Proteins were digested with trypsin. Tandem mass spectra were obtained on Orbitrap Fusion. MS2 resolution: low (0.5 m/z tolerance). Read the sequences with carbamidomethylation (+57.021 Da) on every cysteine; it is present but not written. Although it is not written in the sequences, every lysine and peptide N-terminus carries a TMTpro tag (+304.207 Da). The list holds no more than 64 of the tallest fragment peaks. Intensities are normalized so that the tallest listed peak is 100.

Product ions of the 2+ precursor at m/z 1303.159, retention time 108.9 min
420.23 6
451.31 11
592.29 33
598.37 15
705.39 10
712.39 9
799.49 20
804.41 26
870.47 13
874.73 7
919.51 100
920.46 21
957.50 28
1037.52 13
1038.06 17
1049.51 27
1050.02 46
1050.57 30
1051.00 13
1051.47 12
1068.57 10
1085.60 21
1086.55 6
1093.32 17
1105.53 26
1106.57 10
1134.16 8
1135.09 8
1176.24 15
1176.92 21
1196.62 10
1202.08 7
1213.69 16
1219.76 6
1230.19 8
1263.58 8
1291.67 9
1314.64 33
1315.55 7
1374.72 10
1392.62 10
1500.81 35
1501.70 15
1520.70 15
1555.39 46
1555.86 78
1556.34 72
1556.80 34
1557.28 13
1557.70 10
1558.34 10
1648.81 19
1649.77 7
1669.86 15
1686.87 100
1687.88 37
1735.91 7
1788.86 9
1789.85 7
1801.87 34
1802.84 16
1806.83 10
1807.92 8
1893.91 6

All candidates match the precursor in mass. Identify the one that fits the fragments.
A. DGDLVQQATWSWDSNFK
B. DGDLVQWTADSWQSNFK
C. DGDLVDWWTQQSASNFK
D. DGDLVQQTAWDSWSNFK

C, which is DGDLVDWWTQQSASNFK.

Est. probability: 0.99
What each peak is:
- 420.23: b1+
- 451.31: y1+
- 592.29: b3+
- 598.37: y2+
- 705.39: b4+
- 712.39: y3+
- 799.49: y4+
- 804.41: b5+
- 870.47: y5+
- 919.51: b6+
- 920.46: b6+ 13C
- 957.50: y6+
- 1068.57: y7-NH3+
- 1085.60: y7+
- 1086.55: y7+ 13C
- 1105.53: b7+
- 1106.57: b7+ 13C
- 1196.62: y8-NH3+
- 1213.69: y8+
- 1291.67: b8+
- 1314.64: y9+
- 1315.55: y9+ 13C
- 1374.72: b9-H2O+
- 1392.62: b9+
- 1500.81: y10+
- 1501.70: y10+ 13C
- 1520.70: b10+
- 1648.81: b11+
- 1649.77: b11+ 13C
- 1669.86: y11-NH3+
- 1686.87: y11+
- 1687.88: y11+ 13C
- 1735.91: b12+
- 1788.86: b13-H2O+
- 1801.87: y12+
- 1802.84: y12+ 13C
- 1806.83: b13+
- 1807.92: b13+ 13C
- 1893.91: b14+